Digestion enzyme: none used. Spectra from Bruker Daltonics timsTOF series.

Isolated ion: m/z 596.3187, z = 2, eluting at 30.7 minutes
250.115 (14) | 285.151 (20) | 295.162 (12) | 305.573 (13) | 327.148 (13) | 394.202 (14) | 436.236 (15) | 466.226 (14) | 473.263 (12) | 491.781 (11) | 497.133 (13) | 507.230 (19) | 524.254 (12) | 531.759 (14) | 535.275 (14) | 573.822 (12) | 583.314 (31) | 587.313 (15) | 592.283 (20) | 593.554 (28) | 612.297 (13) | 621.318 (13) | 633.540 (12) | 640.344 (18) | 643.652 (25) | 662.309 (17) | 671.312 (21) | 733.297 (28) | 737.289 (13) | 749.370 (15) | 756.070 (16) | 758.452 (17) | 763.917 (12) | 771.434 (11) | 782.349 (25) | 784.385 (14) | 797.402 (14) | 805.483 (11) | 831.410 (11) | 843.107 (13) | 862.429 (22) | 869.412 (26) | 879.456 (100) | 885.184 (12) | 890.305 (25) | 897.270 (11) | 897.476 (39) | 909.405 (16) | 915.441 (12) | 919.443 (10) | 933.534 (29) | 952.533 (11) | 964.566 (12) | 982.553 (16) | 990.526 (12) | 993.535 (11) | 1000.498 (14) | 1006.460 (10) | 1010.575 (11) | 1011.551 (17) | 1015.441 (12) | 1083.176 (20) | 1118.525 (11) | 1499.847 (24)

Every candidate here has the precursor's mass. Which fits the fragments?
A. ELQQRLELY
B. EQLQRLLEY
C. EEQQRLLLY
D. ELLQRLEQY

Candidate C: EEQQRLLLY. Tally of matched b and y ions: 3 for A, 1 for B, 7 for C and 1 for D.

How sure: 0.99
Fragment annotation: 879.456 = b7-H2O | 897.476 = b7 | 933.534 = y7 | 671.312 = b5 | 982.553 = a8 | 587.313 = parent-H2O++ | 784.385 = b6 | 327.148 = b5-H2O++ | 295.162 = y2 | 993.535 = b8-NH3 | 805.483 = y6 | 1010.575 = b8